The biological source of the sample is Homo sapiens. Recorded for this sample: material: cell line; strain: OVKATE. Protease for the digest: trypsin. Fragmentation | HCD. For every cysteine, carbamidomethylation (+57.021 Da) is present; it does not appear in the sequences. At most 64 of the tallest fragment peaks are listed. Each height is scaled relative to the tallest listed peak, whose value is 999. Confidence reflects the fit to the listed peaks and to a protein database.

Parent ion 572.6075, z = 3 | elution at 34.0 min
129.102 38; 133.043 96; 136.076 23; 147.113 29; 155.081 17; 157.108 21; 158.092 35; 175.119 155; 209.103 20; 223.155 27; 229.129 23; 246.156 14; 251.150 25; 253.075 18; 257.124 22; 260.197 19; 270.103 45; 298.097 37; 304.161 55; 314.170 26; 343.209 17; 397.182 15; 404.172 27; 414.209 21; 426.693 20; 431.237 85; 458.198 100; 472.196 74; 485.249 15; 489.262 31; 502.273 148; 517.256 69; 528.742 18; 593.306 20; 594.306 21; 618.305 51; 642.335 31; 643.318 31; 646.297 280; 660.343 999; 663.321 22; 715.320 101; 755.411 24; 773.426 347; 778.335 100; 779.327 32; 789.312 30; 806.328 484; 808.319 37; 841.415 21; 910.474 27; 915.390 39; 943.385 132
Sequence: RSCIECHLSAAGQAR [near certain]
PTMs: only the fixed ones
Chemical formula: C67H114N26O23S2
Share of listed intensity explained: 83%
Bond coverage: 10 of 14
From protein: Integrin beta-6 (ITGB6, P18564)
Position in protein: 628-642
Species: Homo sapiens
Order taken from the database: R1-C3, S9-A10, G12-Q13
Interpreted peaks:
* 133.043 = imm C(cam)
* 157.108 = y1-H2O
* 158.092 = y1-NH3
* 175.119 = y1
* 223.155 = int. HL-CO
* 229.129 = y2-NH3
* 246.156 = y2
* 251.150 = int. HL
* 257.124 = int. AGQ
* 270.103 = int. CH-CO
* 298.097 = int. CH
* 404.172 = b3
* 414.209 = y4-NH3
* 431.237 = y4
* 472.196 = b7^2+
* 485.249 = y5-NH3
* 489.262 = a4
* 502.273 = y5
* 517.256 = b4
* 528.742 = b8^2+
* 618.305 = a5
* 642.335 = y7-H2O
* 643.318 = y7-NH3
* 646.297 = b5
* 660.343 = y7
* 755.411 = y8-H2O
* 773.426 = y8
* 778.335 = a6
* 806.328 = b6
* 915.390 = a7
* 943.385 = b7